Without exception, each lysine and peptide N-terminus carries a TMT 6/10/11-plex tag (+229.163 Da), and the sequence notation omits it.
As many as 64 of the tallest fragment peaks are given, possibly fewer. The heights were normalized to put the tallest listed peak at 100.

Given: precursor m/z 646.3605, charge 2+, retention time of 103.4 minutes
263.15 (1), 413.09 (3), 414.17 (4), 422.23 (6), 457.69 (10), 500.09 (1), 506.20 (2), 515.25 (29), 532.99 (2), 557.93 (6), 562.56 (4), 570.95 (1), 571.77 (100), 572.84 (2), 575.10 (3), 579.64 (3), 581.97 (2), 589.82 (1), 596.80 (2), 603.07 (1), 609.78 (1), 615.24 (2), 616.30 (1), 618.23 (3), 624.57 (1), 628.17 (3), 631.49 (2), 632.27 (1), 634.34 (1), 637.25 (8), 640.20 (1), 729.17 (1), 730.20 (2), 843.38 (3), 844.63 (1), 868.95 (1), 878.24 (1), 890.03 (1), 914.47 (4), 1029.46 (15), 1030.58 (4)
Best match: AITGASLADIM (secure)
Modified residues: only the fixed ones
Error: +0.6 ppm
Intensity explained: 29%
Backbone bonds with an ion: 6 of 10
Protein match: Large ribosomal subunit protein eL24 (RPL24, P83731)
Organism: Homo sapiens
Cleavage: one end was not made by the enzyme
Fragment ions: b2+ (414.17); b3+ (515.25); a5+ (615.24); parent-H2O++ (637.25); b6+ (730.20); b7+ (843.38); b8+ (914.47); b9+ (1029.46); b9+ iso1 (1030.58)

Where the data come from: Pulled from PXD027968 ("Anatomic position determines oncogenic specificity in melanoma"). Sample origin: Homo sapiens. The digestion used trypsin. Peptides were fragmented with CID and the spectra were recorded on Orbitrap Fusion Lumos. Low-resolution MS/MS; allow 0.5 m/z on fragment masses.